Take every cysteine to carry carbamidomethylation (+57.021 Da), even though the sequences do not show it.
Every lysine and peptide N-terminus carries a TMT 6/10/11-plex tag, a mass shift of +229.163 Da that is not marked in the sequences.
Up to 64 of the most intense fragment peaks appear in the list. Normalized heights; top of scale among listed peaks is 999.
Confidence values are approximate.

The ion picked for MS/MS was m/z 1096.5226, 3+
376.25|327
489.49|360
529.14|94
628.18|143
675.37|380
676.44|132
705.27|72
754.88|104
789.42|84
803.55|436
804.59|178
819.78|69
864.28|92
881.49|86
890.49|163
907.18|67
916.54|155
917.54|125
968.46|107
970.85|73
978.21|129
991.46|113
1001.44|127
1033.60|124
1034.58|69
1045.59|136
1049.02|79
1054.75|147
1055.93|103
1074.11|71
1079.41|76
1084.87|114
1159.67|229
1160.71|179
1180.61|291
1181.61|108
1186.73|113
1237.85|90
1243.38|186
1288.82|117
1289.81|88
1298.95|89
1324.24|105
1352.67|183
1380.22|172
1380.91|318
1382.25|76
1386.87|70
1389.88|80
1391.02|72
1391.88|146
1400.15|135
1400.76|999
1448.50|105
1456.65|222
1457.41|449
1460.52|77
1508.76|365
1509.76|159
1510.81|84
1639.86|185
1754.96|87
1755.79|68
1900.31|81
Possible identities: unidentified
Precursor neutral mass: 3286.546 Da

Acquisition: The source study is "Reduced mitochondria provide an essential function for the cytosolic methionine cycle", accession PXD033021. Species sampled: Paratrimastix pyriformis. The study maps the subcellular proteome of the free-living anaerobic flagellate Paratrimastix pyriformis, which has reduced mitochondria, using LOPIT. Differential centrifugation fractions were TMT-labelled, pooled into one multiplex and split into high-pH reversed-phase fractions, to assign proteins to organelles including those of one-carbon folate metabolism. Proteins were proteolysed with trypsin. Tandem mass spectra were obtained on Orbitrap Fusion by means of CID fragmentation. Fragment tolerance: 0.5 m/z.